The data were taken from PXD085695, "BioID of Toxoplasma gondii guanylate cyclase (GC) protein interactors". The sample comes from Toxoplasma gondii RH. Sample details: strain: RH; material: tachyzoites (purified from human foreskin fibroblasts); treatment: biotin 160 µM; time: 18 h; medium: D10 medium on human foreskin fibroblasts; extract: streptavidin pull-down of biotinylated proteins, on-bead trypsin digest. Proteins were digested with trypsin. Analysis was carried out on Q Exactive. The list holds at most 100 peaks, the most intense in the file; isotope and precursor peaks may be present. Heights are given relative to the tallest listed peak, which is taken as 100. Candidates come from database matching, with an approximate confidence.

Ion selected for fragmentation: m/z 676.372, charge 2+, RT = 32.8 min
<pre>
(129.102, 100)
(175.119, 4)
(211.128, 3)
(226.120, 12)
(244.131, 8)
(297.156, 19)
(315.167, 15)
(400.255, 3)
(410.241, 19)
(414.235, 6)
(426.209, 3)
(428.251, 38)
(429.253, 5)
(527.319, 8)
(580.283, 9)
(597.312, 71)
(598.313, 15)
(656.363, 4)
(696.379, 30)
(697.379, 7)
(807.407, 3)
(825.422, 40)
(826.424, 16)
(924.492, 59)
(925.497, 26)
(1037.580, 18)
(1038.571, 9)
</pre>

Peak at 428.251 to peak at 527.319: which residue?
The gap comes to 99.068. The residue that fits is valine (V), residue mass 99.068.

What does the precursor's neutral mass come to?
By the relation M = (m/z − 1.00728) × 2, M is 1350.729 Da.

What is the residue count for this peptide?
Its length is 13 residues.

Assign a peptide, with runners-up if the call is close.
  ADKIVEVPGGPNR | secure, 99%

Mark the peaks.
| m/z | ion |
|---|---|
| 597.312 | y6 |
| 924.492 | y9 |
| 825.422 | y8 |
| 428.251 | b4 |
| 696.379 | y7 |
| 925.497 | y9 M+1 |
| 410.241 | b4-H2O |
| 297.156 | b3-H2O |
| 1037.580 | y10 |
| 826.424 | y8 M+1 |
| 315.167 | b3 |
| 598.313 | y6 M+1 |
| 580.283 | y6-NH3 |
| 244.131 | int(DK) |
| 527.319 | b5 |
| 697.379 | y7 M+1 |
| 429.253 | b4 M+1 |
| 175.119 | y1 |
| 656.363 | b6 |
| 807.407 | y8-H2O |
| 400.255 | a4 |
| 426.209 | y4-NH3 |

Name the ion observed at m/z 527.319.
m/z 527.319 is identified as b5, representing the first 5 residues (ADKIV), charge 1+.